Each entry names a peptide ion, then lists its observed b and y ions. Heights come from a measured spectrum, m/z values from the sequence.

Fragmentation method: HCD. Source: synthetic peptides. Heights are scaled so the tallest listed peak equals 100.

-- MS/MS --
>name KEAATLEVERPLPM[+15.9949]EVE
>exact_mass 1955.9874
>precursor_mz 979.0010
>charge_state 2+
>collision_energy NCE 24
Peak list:
> 258.14 <5> (b2)
> 329.18 <8> (b3)
> 400.22 <11> (b4)
> 486.26 <2> (b9^2+)
> 501.27 <8> (b5)
> 614.35 <15> (b6)
> 620.26 <48> (y5)
> 743.39 <14> (b7)
> 791.42 <12> (b14^2+)
> 830.40 <20> (y7)
> 842.46 <12> (b8)
> 855.94 <38> (b15^2+)
> 905.47 <100> (b16^2+)
> 914.95 <6> (y16^2+)
> 971.50 <18> (b9)
> 986.50 <14> (y8)
> 1115.54 <13> (y9)
> 1127.61 <21> (b10)
> 1214.61 <12> (y10)
> 1337.74 <24> (b12)
> 1343.65 <13> (y11)
> 1456.74 <3> (y12)

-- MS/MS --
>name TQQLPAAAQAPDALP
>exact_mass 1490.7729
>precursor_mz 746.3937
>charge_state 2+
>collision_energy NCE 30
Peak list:
> 230.11 <55> (b2)
> 300.19 <27> (y3)
> 358.17 <100> (b3)
> 471.26 <82> (b4)
> 583.31 <27> (y6)
> 639.35 <18> (b6)
> 710.38 <36> (b7)
> 909.48 <100> (b9)
> 1021.53 <18> (y11)
> 1192.60 <45> (b12)

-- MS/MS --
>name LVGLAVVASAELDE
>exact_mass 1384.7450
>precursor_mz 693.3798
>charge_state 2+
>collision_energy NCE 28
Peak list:
> 148.06 <75> (y1)
> 213.16 <18> (b2)
> 263.09 <100> (y2)
> 270.18 <11> (b3)
> 376.17 <26> (y3)
> 383.27 <12> (b4)
> 454.30 <29> (b5)
> 505.21 <9> (y4)
> 553.37 <62> (b6)
> 652.44 <29> (b7)
> 663.28 <11> (y6)
> 723.48 <15> (b8)
> 734.32 <14> (y7)
> 810.51 <9> (b9)
> 833.39 <15> (y8)
> 881.55 <9> (b10)
> 1010.59 <35> (b11)
> 1238.70 <9> (b13)

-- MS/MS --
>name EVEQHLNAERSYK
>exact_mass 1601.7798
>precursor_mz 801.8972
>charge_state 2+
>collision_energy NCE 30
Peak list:
> 229.12 <17> (b2)
> 397.21 <8> (y3)
> 553.31 <33> (y4)
> 559.29 <58> (y9^2+)
> 623.32 <67> (y10^2+)
> 647.31 <25> (b11^2+)
> 682.35 <17> (y5)
> 687.84 <83> (y11^2+)
> 728.84 <75> (b12^2+)
> 736.36 <42> (b6)
> 737.38 <42> (y12^2+)
> 753.39 <25> (y6)
> 850.41 <25> (b7)
> 867.43 <100> (y7)
> 980.52 <100> (y8)
> 1050.49 <8> (b9)
> 1117.57 <83> (y9)
> 1245.63 <17> (y10)

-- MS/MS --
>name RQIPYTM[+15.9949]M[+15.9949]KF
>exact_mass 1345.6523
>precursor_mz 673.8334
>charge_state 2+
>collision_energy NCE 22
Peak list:
> 166.09 <2> (y1)
> 285.17 <4> (b2)
> 294.18 <12> (y2)
> 398.25 <100> (b3)
> 441.22 <10> (y3)
> 453.73 <2> (b7^2+)
> 495.30 <3> (b4)
> 527.25 <3> (b8^2+)
> 588.25 <6> (y4)
> 591.29 <38> (b9^2+)
> 658.37 <23> (b5)
> 689.30 <12> (y5)
> 759.41 <13> (b6)
> 906.45 <19> (b7)
> 949.42 <37> (y7)
> 1053.49 <19> (b8)
> 1062.50 <2> (y8)
> 1190.56 <2> (y9)

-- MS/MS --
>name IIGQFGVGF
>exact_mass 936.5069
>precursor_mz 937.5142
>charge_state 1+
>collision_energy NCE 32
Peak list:
> 166.09 <15> (y1)
> 223.11 <35> (y2)
> 227.18 <100> (b2)
> 284.20 <35> (b3)
> 322.18 <24> (y3)
> 379.20 <15> (y4)
> 412.26 <69> (b4)
> 526.27 <52> (y5)
> 559.32 <30> (b5)
> 616.35 <18> (b6)
> 715.41 <28> (b7)

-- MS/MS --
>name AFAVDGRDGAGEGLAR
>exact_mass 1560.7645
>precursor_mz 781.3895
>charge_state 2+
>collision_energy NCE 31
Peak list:
> 175.12 <20> (y1)
> 219.11 <17> (b2)
> 246.16 <2> (y2)
> 290.15 <18> (b3)
> 389.22 <2> (b4)
> 416.26 <18> (y4)
> 501.26 <1> (y10^2+)
> 529.77 <100> (y11^2+)
> 587.28 <5> (y12^2+)
> 602.33 <4> (y6)
> 636.82 <2> (y13^2+)
> 672.34 <4> (y14^2+)
> 673.36 <2> (y7)
> 717.37 <4> (b7)
> 730.38 <26> (y8)
> 745.87 <2> (y15^2+)
> 832.39 <17> (b8)
> 845.41 <11> (y9)
> 889.42 <2> (b9)
> 960.45 <2> (b10)
> 1017.47 <3> (b11)
> 1146.52 <11> (b12)
> 1203.54 <4> (b13)
> 1316.62 <4> (b14)
> 1387.66 <7> (b15)

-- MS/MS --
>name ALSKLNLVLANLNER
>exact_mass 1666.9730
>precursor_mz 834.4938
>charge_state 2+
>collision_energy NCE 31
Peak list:
> 175.12 <24> (y1)
> 185.13 <14> (b2)
> 272.16 <6> (b3)
> 304.16 <3> (y2)
> 400.26 <13> (b4)
> 418.20 <6> (y3)
> 513.34 <38> (b5)
> 531.29 <6> (y4)
> 627.38 <18> (b6)
> 645.33 <23> (y5)
> 698.92 <21> (y12^2+)
> 716.37 <47> (y6)
> 740.47 <15> (b7)
> 742.43 <27> (y13^2+)
> 829.45 <90> (y7)
> 839.53 <13> (b8)
> 928.52 <86> (y8)
> 952.62 <6> (b9)
> 1023.66 <3> (b10)
> 1041.61 <40> (y9)
> 1155.65 <100> (y10)
> 1268.73 <56> (y11)
> 1396.83 <4> (y12)
> 1483.86 <5> (y13)

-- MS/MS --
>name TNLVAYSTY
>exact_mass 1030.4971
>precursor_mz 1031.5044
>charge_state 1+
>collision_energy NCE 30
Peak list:
> 182.08 <4> (y1)
> 216.10 <74> (b2)
> 283.13 <11> (y2)
> 329.18 <100> (b3)
> 370.16 <5> (y3)
> 428.25 <26> (b4)
> 499.29 <19> (b5)
> 662.35 <9> (b6)

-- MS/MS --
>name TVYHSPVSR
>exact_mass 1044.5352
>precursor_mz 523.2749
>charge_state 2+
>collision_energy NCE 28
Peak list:
> 175.12 <8> (y1)
> 201.12 <25> (b2)
> 341.69 <34> (y6^2+)
> 364.19 <5> (b3)
> 423.22 <100> (y7^2+)
> 458.27 <30> (y4)
> 472.75 <7> (y8^2+)
> 501.25 <15> (b4)
> 545.30 <71> (y5)
> 588.28 <9> (b5)
> 682.36 <51> (y6)
> 845.43 <58> (y7)

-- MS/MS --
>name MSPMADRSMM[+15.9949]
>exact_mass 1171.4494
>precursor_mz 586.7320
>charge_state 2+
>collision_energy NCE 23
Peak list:
> 166.05 <8> (y1)
> 219.08 <5> (b2)
> 477.70 <100> (y8^2+)
> 521.21 <6> (y9^2+)
> 655.25 <3> (y5)
> 726.29 <6> (y6)
> 789.34 <1> (b7)
> 857.33 <3> (y7)
> 954.38 <11> (y8)
> 1007.41 <3> (b9)
> 1041.42 <2> (y9)

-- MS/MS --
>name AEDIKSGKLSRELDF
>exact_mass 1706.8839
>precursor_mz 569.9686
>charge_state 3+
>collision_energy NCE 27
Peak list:
> 166.09 <26> (y1)
> 201.09 <30> (b2)
> 281.11 <9> (y2)
> 316.11 <22> (b3)
> 471.77 <4> (b9^2+)
> 515.28 <35> (b10^2+)
> 576.31 <13> (y10^2+)
> 640.35 <26> (y11^2+)
> 696.90 <26> (y12^2+)
> 714.40 <17> (b13^2+)
> 754.41 <100> (y13^2+)
> 766.37 <17> (y6)
> 771.91 <43> (b14^2+)
> 818.93 <17> (y14^2+)
> 879.46 <13> (y7)

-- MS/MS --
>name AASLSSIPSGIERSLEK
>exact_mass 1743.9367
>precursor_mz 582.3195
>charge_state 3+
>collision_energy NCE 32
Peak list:
> 143.08 <17> (b2)
> 147.11 <6> (y1)
> 230.11 <18> (b3)
> 276.16 <2> (y2)
> 343.20 <1> (b4)
> 430.23 <1> (b5)
> 466.26 <1> (y8^2+)
> 509.78 <2> (y9^2+)
> 558.31 <100> (y10^2+)
> 614.85 <11> (y11^2+)
> 632.37 <2> (y5)
> 658.36 <15> (y12^2+)
> 701.88 <65> (y13^2+)
> 758.42 <11> (y14^2+)
> 761.42 <3> (y6)
> 801.94 <20> (y15^2+)
> 837.46 <2> (y16^2+)
> 931.52 <4> (y8)
> 1018.55 <6> (y9)
> 1115.61 <49> (y10)

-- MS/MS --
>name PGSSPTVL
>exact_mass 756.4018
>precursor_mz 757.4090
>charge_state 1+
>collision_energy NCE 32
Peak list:
> 155.08 <5> (b2)
> 231.17 <18> (y2)
> 242.11 <26> (b3)
> 329.15 <40> (b4)
> 332.22 <6> (y3)
> 426.20 <5> (b5)
> 429.27 <100> (y4)
> 516.30 <5> (y5)
> 527.25 <17> (b6)
> 626.31 <25> (b7)